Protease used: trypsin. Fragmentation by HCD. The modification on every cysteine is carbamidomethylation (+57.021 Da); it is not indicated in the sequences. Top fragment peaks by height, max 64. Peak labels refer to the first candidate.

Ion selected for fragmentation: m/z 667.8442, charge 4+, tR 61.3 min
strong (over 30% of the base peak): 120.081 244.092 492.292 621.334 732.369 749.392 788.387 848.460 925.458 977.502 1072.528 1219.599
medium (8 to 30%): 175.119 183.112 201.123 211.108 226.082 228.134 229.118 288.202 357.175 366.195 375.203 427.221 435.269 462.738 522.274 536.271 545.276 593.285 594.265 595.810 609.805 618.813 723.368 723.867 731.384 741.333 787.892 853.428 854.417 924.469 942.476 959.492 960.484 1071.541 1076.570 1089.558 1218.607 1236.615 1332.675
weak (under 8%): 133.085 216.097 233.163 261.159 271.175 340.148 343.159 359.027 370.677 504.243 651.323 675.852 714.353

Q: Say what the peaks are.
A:
175.119: y1
288.202: y2
435.269: y3
492.292: y4
621.334: y5
749.392: y6
375.203: y6^2
848.460: y7
977.502: y8
1076.570: y9
942.476: b8
1089.558: b9
545.276: b9^2
1236.615: b10
618.813: b10^2
732.369: b12^2
960.484: b16^2
271.175: y2-NH3
731.384: y6-H2O
366.195: y6-H2O^2
959.492: y8-H2O
651.323: y11-H2O^2
593.285: b5-H2O
594.265: b5-NH3
741.333: b6-NH3
370.677: b6-H2O^2
853.428: b7-H2O
854.417: b7-NH3
427.221: b7-H2O^2
924.469: b8-H2O
925.458: b8-NH3
462.738: b8-H2O^2
1071.541: b9-H2O
1072.528: b9-NH3
536.271: b9-H2O^2
1218.607: b10-H2O
1219.599: b10-NH3
609.805: b10-H2O^2
1332.675: b11-NH3
723.368: b12-H2O^2
723.867: b12-NH3^2
787.892: b13-H2O^2
788.387: b13-NH3^2
201.123: int(EV-CO)
211.108: int(EV-H2O)
216.097: int(NE-CO)
226.082: int(NE-H2O)
228.134: int(LN)
229.118: int(EV)
233.163: int(FL-CO)
244.092: int(NE)
261.159: int(FL)
343.159: int(NEV)
357.175: int(LNE)
504.243: int(FLNE)
120.081: imm(F)

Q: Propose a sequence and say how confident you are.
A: QPFTHFLAFFLNEVEVQEGFLR
Confidence: 99%

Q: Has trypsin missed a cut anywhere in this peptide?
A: Missed sites: 0.

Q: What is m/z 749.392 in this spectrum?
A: Peak m/z 749.392 -> y6: the last 6 residues (QEGFLR), charge 1+.

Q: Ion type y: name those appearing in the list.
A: y1, y2, y3, y4, y5, y6, y7, y8 and y9.

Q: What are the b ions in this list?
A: b8, b9, b10, b12 and b16.